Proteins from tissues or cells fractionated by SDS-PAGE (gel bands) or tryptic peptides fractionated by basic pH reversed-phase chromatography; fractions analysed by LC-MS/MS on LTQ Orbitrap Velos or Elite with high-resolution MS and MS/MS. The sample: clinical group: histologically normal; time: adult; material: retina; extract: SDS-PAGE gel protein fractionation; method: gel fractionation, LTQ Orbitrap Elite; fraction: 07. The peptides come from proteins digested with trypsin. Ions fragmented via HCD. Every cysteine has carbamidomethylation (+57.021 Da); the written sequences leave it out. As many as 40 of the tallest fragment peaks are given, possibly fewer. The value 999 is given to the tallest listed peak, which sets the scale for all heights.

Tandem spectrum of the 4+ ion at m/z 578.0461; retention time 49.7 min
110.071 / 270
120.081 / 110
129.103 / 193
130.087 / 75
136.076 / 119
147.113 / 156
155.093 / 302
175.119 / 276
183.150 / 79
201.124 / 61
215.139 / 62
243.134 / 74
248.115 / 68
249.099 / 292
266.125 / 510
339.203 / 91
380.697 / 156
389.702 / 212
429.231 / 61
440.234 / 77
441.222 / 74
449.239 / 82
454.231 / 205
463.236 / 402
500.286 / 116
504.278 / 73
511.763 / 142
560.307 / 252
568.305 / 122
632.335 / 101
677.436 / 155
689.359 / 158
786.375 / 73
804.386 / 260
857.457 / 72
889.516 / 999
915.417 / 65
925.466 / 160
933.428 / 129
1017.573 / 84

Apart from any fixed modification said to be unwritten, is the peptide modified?
The answer is yes: deamidation on N14.

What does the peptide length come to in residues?
20 amino acid residues.

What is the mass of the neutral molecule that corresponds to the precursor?
2308.155 Da, calculated as (m/z − 1.00728) × 4.

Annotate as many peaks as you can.
175.12  y1 +R
504.28  y4 +TVE
632.34  y5 +Q
689.36  y6 +G
804.39  y7 +N[+0.9840]
933.43  y8 +E
389.70  b7++
925.47  b8 +F
463.24  b8++
511.76  b9++ +P
568.31  b10++ +L
786.38  y7-H2O
915.42  y8-H2O
380.70  b7-H2O++
454.23  b8-H2O++
201.12  internal TV
215.14  internal LE-CO
243.13  internal LE
266.13  internal HQ
339.20  internal PLQ
110.07  imm. H
120.08  imm. F

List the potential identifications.
RPASHQTFPLQLEN[+0.9840]GQTVER [0.99]

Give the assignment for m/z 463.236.
Assignment for m/z 463.236: b8++, i.e. the first 8 residues (RPASHQTF), charge 2+.

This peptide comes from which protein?
Protein argonaute-3 (AGO3, Q9H9G7), residues 288 to 307.

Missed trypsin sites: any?
No missed sites.

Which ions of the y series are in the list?
y1, y4, y5, y6, y7 and y8.